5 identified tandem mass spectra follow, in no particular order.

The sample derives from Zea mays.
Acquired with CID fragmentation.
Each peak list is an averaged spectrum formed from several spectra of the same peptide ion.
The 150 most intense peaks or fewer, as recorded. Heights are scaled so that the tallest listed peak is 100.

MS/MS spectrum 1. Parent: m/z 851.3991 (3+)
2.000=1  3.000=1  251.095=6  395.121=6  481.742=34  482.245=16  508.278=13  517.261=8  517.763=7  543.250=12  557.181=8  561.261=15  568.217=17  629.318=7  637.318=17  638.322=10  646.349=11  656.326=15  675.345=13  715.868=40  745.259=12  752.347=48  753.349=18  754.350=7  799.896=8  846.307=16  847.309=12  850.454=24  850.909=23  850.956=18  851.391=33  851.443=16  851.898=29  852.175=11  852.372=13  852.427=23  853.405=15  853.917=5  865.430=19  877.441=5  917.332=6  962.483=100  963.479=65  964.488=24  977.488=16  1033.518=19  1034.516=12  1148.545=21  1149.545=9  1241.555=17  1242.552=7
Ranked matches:
  TTGGPFITTSYDYDAPIDEYGLR, 0.90
Identified fragments: 962.483 [y8], 963.479 [y8 iso1], 752.347 [y6], 481.742 [y8^2], 851.391 [parent^3], 964.488 [y8 iso2], 1148.545 [y10], 1033.518 [y9], 865.430 [y7], 753.349 [y6 iso1], 637.318 [y5], 1241.555 [b12], 482.245 [y8^2 iso1], 561.261 [b6], 508.278 [y4], 543.250 [b6-H2O], 1034.516 [y9 iso1], 638.322 [y5 iso1], 1149.545 [y10 iso1], 557.181 [int. YDYD], 517.261 [y9^2], 517.763 [y9^2 iso1], 1242.552 [b12 iso1], 754.350 [y6 iso2], 251.095 [int. SY]

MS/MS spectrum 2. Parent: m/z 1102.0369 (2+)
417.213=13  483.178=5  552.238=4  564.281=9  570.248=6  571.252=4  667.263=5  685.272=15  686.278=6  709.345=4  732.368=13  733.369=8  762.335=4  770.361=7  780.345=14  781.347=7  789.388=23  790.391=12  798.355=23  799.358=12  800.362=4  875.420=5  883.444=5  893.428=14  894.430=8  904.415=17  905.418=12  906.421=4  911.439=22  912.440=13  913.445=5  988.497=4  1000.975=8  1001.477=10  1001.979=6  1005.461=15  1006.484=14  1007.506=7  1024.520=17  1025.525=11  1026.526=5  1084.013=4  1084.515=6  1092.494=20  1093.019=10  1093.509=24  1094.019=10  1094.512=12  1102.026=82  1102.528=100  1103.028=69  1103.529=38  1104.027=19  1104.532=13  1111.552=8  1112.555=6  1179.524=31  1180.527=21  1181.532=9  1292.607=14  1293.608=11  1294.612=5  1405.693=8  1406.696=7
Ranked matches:
  TTYGFDILLSSTN(+0.98)GPAFNAGR, 0.99
Identified fragments: 1102.528 [parent^2 iso1], 1102.026 [parent^2], 1103.028 [parent^2 iso2], 1103.529 [parent^2 iso3], 1179.524 [y12], 1093.509 [parent-NH3^2], 798.355 [b7], 789.388 [y8], 911.439 [b8], 1180.527 [y12 iso1], 1092.494 [y11], 904.415 [y9], 1024.520 [b9], 1005.461 [y10], 685.272 [b6], 893.428 [b8-H2O], 1292.607 [y13], 780.345 [b7-H2O], 732.368 [y7], 417.213 [y4], 912.440 [b8 iso1], 905.418 [y9 iso1], 799.358 [b7 iso1], 1094.512 [parent-NH3^2 iso2], 790.391 [y8 iso1], 1025.525 [b9 iso1], 1293.608 [y13 iso1], 1094.019 [parent-NH3^2 iso1], 1093.019 [parent-H2O^2], 1001.477 [y19^2 iso1], 1181.532 [y12 iso2], 564.281 [y5], 1405.693 [y14], 1000.975 [y19^2], 1111.552 [b10], 894.430 [b8-H2O iso1], 733.369 [y7 iso1], 781.347 [b7-H2O iso1], 770.361 [a7], 1406.696 [y14 iso1], 686.278 [b6 iso1], 1001.979 [y19^2 iso2], 570.248 [b5], 1112.555 [b10 iso1], 667.263 [b6-H2O], 483.178 [int. YGFD], 1294.612 [y13 iso2], 1026.526 [b9 iso2], 913.445 [b8 iso2], 883.444 [a8], 552.238 [b5-H2O], 800.362 [b7 iso2], 906.421 [y9 iso2], 571.252 [b5 iso1]

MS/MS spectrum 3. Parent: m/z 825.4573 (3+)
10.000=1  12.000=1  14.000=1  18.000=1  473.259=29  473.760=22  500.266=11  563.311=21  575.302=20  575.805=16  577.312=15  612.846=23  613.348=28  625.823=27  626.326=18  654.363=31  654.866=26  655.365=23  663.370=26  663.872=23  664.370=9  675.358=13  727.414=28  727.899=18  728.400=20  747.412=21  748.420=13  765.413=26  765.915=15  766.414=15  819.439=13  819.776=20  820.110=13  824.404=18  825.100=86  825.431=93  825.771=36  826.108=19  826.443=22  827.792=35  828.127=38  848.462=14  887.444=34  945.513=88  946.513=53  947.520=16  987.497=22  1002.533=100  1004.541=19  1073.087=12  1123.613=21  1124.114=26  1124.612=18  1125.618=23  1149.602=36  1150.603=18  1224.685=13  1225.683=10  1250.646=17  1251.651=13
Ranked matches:
  VETGLLKPGMVVTFGPTGLTTEVK, 0.99
Identified fragments: 1002.533 [y10], 945.513 [y9], 946.513 [y9 iso1], 1149.602 [y11], 654.363 [b13-H2O^2], 473.259 [y9^2], 613.348 [b6], 625.823 [y12^2], 1124.114 [y22^2 iso1], 654.866 [b13-H2O^2 iso1], 663.370 [b13^2], 765.413 [b15^2], 612.846 [b12^2], 1125.618 [b11], 663.872 [b13^2 iso1], 655.365 [b13-H2O^2 iso2], 473.760 [y9^2 iso1], 563.311 [b11^2], 747.412 [y7], 1123.613 [y22^2], 575.302 [y11^2], 819.776 [parent-H2O^3 iso1], 728.400 [b14-H2O^2 iso1], 1150.603 [y11 iso1], 626.326 [y12^2 iso1], 727.899 [b14-H2O^2], 1124.612 [y22^2 iso2], 1250.646 [y12], 575.805 [y11^2 iso1], 947.520 [y9 iso2], 765.915 [b15^2 iso1], 766.414 [b15^2 iso2], 577.312 [y5], 848.462 [y8], 819.439 [parent-H2O^3], 820.110 [parent-H2O^3 iso2], 675.358 [y13^2], 1224.685 [b12], 1251.651 [y12 iso1], 748.420 [y7 iso1], 1073.087 [y21^2], 500.266 [b5], 1225.683 [b12 iso1], 664.370 [b13^2 iso2]

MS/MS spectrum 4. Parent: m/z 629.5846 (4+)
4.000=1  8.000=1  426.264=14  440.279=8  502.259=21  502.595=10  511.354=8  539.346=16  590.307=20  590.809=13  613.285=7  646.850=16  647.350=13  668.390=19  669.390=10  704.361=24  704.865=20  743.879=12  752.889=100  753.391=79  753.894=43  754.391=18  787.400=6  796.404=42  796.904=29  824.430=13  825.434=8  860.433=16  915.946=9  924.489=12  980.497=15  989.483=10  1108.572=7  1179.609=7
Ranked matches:
  VLVNIEQQSPDIAQGAHGHFAKR, 0.90
Identified fragments: 752.889 [y14^2], 753.391 [y14^2 iso1], 753.894 [y14^2 iso2], 796.404 [y15^2], 796.904 [y15^2 iso1], 704.361 [y13^2], 502.259 [y14^3], 590.307 [y11^2], 704.865 [y13^2 iso1], 668.390 [b6], 754.391 [y14^2 iso3], 539.346 [b5], 646.850 [y12^2], 860.433 [y16^2], 980.497 [y9], 426.264 [b4], 647.350 [y12^2 iso1], 590.809 [y11^2 iso1], 924.489 [b8], 743.879 [y14-H2O^2], 502.595 [y14^3 iso1], 669.390 [b6 iso1], 989.483 [b19-NH3^2], 915.946 [y17-NH3^2], 511.354 [a5], 440.279 [int. LVNI], 1179.609 [y11], 1108.572 [b10], 787.400 [y15-H2O^2]

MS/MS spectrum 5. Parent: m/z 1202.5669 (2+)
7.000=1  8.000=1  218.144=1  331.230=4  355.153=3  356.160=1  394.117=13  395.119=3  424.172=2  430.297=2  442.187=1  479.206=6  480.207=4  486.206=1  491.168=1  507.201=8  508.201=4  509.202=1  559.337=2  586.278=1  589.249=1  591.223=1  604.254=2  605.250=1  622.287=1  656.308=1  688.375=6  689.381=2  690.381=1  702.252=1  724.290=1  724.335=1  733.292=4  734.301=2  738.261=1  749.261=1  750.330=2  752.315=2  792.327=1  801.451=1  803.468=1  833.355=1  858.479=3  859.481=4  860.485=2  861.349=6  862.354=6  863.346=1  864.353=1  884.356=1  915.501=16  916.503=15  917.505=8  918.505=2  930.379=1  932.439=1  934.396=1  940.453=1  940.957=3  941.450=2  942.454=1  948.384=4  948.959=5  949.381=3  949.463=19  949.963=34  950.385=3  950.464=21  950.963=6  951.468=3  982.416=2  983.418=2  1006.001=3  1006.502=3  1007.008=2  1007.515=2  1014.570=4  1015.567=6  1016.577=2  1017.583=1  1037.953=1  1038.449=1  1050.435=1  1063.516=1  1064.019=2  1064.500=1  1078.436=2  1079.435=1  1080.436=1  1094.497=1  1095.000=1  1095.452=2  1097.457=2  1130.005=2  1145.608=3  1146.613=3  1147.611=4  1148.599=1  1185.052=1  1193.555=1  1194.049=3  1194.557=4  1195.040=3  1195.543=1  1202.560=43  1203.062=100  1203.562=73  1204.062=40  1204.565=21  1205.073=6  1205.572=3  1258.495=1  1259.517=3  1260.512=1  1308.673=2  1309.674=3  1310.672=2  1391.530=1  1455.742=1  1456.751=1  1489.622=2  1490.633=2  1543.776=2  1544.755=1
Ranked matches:
  YDDLPEQ(+0.98)SFYMVGGIEEVIAK, 0.99
Identified fragments: 1203.062 [parent^2 iso1], 1203.562 [parent^2 iso2], 1202.560 [parent^2], 1204.062 [parent^2 iso3], 949.963 [y17^2 iso1], 950.464 [y17^2 iso2], 949.463 [y17^2], 915.501 [y9], 916.503 [y9 iso1], 394.117 [b3], 917.505 [y9 iso2], 507.201 [b4], 479.206 [a4], 950.963 [y17^2 iso3], 862.354 [b7], 688.375 [y6], 508.201 [b4 iso1], 733.292 [b6], 1194.557 [parent-NH3^2 iso1], 480.207 [a4 iso1], 1014.570 [y10], 1147.611 [y11 iso2], 331.230 [y3], 1146.613 [y11 iso1], 1194.049 [parent-NH3^2], 395.119 [b3 iso1], 1145.608 [y11], 858.479 [y8], 940.957 [y17-NH3^2], 1195.040 [parent-NH3^2 iso2], 1006.502 [y18^2 iso1], 1006.001 [y18^2], 1259.517 [b10], 734.301 [b6 iso1], 941.450 [y17-NH3^2 iso1], 604.254 [b5], 689.381 [y6 iso1], 1007.515 [y18^2 iso3], 1078.436 [b9-H2O], 1064.019 [y19^2 iso1], 559.337 [y5], 430.297 [y4], 918.505 [y9 iso3], 1489.622 [b12], 1007.008 [y18^2 iso2], 1308.673 [y12], 1490.633 [b12 iso1], 509.202 [b4 iso2], 863.346 [b7 iso1], 1193.555 [parent-H2O^2], 1063.516 [y19^2], 218.144 [y2], 1456.751 [y13 iso1], 1455.742 [y13], 605.250 [b5 iso1], 940.453 [y17-H2O^2], 690.381 [y6 iso2], 1260.512 [b10 iso1], 1079.435 [b9-H2O iso1], 864.353 [b7 iso2], 1148.599 [y11 iso3], 1195.543 [parent-NH3^2 iso3], 801.451 [y7], 1080.436 [b9-H2O iso2]